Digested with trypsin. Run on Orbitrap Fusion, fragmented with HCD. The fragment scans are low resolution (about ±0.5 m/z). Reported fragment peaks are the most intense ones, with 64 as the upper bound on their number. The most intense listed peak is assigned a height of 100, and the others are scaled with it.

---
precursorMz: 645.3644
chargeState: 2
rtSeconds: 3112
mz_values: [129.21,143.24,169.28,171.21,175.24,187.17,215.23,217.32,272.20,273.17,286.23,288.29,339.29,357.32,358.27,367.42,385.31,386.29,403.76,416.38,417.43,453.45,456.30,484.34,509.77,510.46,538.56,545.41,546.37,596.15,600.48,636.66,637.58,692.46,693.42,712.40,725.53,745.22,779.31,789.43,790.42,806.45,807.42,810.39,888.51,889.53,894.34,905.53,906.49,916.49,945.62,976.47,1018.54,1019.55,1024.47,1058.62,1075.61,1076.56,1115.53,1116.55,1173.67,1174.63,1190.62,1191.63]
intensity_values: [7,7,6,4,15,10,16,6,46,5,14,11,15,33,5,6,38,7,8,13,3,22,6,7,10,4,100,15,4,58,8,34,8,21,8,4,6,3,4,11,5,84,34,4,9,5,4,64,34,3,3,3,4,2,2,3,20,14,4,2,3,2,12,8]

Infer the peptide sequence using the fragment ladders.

Taking the precursor at m/z 645.3644 with its charge of 2+, we get a neutral mass of 1288.714 Da.

The y-ion series, read from the C-terminus, with a start of 19.018 (water plus a proton):
y1 175.24: +156.22 = R
y2 288.29: +113.05 = L/I
y3 416.38: +128.09 = K/Q
y4 545.41: +129.03 = E
y5 692.46: +147.05 = F
y6 806.45: +113.99 = N
y7 905.53: +99.08 = V
y9 1075.61: +170.08 = a gap that fits A + V, or G + L/I (order open)
y10 1190.62: +115.01 = D
Remainder from the last y ion to MH+: 99.10 = V

b series, reading in from the N-terminus, initial value a proton (1.007):
b2 215.23: +214.22 = a gap that fits D + V, or L/I + T (order open)
b3 272.20: +56.97 = G
b4 385.31: +113.11 = L/I
b5 484.34: +99.03 = V
b(n) 1115.53: +631.19 = an unread stretch
Subtract the last b ion from the whole peptide (MH+, less water): 156.18 = R

The peptide matched here is VDGLVNFEKLR; its mass is calculated as 1288.714 Da. These steps cannot tell L from I or K from Q.

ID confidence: almost certain, 99%
Fragment ions: 175.24 (y1) | 187.17 (a2) | 215.23 (b2) | 272.20 (b3) | 288.29 (y2) | 357.32 (a4) | 385.31 (b4) | 386.29 (b4+i) | 403.76 (y6²⁺) | 416.38 (y3) | 417.43 (y3+i) | 453.45 (y7²⁺) | 484.34 (b5) | 509.77 (y8²⁺) | 538.56 (y9²⁺) | 545.41 (y4) | 546.37 (y4+i) | 596.15 (y10²⁺) | 636.66 (p-H2O²⁺) | 692.46 (y5) | 693.42 (y5+i) | 789.43 (y6-NH3) | 790.42 (y6-NH3+i) | 806.45 (y6) | 807.42 (y6+i) | 888.51 (y7-NH3) | 889.53 (y7-NH3+i) | 905.53 (y7) | 906.49 (y7+i) | 1058.62 (y9-NH3) | 1075.61 (y9) | 1076.56 (y9+i) | 1115.53 (b10) | 1116.55 (b10+i) | 1173.67 (y10-NH3) | 1174.63 (y10-NH3+i) | 1190.62 (y10) | 1191.63 (y10+i)